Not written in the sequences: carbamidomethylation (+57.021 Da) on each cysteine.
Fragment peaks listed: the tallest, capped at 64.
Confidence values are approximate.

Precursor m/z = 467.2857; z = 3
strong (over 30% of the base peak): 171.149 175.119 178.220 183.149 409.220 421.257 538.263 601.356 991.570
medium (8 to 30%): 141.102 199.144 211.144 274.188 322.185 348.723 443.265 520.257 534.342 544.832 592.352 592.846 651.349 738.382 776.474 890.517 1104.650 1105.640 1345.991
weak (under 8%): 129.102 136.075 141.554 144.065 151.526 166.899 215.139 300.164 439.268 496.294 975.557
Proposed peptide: VVPITNK[+114.0429]LFVR
ID confidence: confident, 99%
Modified residues: a diglycine remnant of ubiquitin on K7 | Monoisotopic mass: 1398.8347 Da | Backbone bonds with an ion: 9 of 10 | From protein: BTB/POZ domain-containing protein KCTD3 (KCTD3, Q9Y597) | Species: Homo sapiens | Neutral mass: 1398.835 Da
Peak assignments:
171.149  a2
175.119  y1
183.149  internal-PI-CO
199.144  b2
211.144  internal-PI
215.139  internal-IT
274.188  y2
421.257  y3
496.294  y7++
534.342  y4
592.352  y9-H2O++
592.846  y9-NH3++
601.356  y9++
776.474  y5
890.517  y6
991.570  y7
1104.650  y8

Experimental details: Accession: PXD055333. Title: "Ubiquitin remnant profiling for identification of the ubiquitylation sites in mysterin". Sample source (organism): Homo sapiens. Enzyme: trypsin. Spectra from Orbitrap Fusion Lumos, fragmentation method HCD.